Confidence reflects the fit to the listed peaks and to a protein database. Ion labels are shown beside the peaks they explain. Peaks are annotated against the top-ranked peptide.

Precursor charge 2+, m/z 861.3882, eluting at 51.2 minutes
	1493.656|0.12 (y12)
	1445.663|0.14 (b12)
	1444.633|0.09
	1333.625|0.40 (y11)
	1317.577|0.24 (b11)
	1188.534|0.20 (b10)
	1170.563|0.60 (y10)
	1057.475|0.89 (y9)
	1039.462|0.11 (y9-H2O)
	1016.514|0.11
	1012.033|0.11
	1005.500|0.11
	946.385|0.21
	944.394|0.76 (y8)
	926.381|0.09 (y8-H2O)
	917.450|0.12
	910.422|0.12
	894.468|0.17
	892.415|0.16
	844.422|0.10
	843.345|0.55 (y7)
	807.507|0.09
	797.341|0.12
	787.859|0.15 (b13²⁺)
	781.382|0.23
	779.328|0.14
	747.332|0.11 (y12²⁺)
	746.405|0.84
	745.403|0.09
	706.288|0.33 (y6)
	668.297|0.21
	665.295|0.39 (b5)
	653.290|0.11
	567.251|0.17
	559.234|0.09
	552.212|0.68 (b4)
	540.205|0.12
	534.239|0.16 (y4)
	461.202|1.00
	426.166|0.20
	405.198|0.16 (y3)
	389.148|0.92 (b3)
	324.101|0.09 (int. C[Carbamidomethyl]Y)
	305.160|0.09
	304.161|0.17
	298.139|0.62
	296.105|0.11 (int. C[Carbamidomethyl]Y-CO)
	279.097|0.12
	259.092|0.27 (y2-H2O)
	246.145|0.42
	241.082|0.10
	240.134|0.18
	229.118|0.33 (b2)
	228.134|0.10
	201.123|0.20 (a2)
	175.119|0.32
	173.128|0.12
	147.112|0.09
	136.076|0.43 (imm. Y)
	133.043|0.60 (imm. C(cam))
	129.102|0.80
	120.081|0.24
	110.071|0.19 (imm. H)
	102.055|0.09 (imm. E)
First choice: [Formyl]-SLC[Carbamidomethyl]YIITHGDEKEE
Reliability: highly likely
Also possible: none in contention
Elemental formula: C73H112N18O28S | Calculated mass: 1720.7614 Da | Precursor mass error: +0.2 ppm | Intensity explained: 54% | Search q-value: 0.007 | Protein: Myosin regulatory light chain 2, atrial isoform (MYL7, Q01449) | Residues: 162-175 | Taxon: Homo sapiens | Measured neutral mass: 1720.762 Da

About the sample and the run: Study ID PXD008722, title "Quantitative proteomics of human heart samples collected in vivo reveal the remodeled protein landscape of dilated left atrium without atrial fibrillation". Sample: Homo sapiens. Sample details: material: right atrium biopsy; clinical group: mitral valve regurgitation; fraction: 2. The protein sample was treated with trypsin for digestion. Recorded with HCD fragmentation (instrument: Q Exactive).